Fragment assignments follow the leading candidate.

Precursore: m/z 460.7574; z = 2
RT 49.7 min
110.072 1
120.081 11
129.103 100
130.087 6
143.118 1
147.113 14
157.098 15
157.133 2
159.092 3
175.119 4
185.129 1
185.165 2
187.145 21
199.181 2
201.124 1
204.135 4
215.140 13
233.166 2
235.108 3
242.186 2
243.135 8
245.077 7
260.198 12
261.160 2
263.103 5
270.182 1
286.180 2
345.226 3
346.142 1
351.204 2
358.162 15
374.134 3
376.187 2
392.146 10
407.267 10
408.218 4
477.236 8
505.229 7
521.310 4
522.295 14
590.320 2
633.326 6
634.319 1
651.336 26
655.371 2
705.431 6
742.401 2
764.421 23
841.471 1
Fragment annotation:
147.11 y1 +K
260.20 y2 +L
407.27 y3 +F
522.30 y4 +D
651.34 y5 +E
764.42 y6 +I
157.10 b2 +GV
270.18 b3 +I
130.09 y1-NH3
633.33 y5-H2O
129.10 a2
242.19 a3
215.14 internal IE-CO
233.17 internal FL-CO
235.11 internal DF-CO
243.14 internal IE
245.08 internal ED
261.16 internal FL
263.10 internal DF
358.16 internal IED
374.13 internal EDF-H2O
376.19 internal DFL
392.15 internal EDF
505.23 internal IEDF
120.08 F immonium
Top hit: GVIEDFLK
Confidence: very high
PTMs: none; Formula: C43H69N9O13; Precursor error: -1.3 ppm; Cleavages seen: 6 of 7; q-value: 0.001; Residues whose order the peaks leave open: G1-V2

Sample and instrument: Proteins were proteolysed with trypsin. Ions fragmented via HCD.